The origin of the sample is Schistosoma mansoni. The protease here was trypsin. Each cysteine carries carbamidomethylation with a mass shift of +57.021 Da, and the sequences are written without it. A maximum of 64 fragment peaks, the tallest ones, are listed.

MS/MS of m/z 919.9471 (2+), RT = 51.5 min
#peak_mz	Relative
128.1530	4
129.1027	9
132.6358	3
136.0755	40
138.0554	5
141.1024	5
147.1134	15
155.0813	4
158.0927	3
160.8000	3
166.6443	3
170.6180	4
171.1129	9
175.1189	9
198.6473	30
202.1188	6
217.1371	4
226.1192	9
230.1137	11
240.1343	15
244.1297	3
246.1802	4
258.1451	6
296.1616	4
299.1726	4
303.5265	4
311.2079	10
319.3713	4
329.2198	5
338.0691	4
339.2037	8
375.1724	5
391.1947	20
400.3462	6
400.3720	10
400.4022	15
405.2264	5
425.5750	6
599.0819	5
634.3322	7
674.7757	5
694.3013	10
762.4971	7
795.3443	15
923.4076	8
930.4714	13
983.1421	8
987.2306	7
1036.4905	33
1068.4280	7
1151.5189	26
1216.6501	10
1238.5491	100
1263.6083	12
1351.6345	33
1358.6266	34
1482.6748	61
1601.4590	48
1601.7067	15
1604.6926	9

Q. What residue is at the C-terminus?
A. The residue is arginine (R).

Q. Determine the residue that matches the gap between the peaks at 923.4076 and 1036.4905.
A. The interval measures 113.0829 and matches leucine or isoleucine (L/I), residue mass 113.0841.

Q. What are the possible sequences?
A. IGSVMLSDIQTSTDSER, 0.99

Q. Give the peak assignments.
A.
158.0927	y1-NH3
171.1129	b2
175.1189	y1
202.1188	int(QT-CO)
226.1192	int(GSV-H2O)
230.1137	int(QT)
240.1343	b3-H2O
244.1297	int(GSV)
258.1451	b3
339.2037	b4-H2O
375.1724	int(GSVM)
391.1947	y3
694.3013	y6
795.3443	y7
923.4076	y8
1036.4905	y9
1151.5189	y10
1238.5491	y11
1351.6345	y12
1482.6748	y13

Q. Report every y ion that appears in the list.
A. y1, y3, y6, y7, y8, y9, y10, y11, y12 and y13.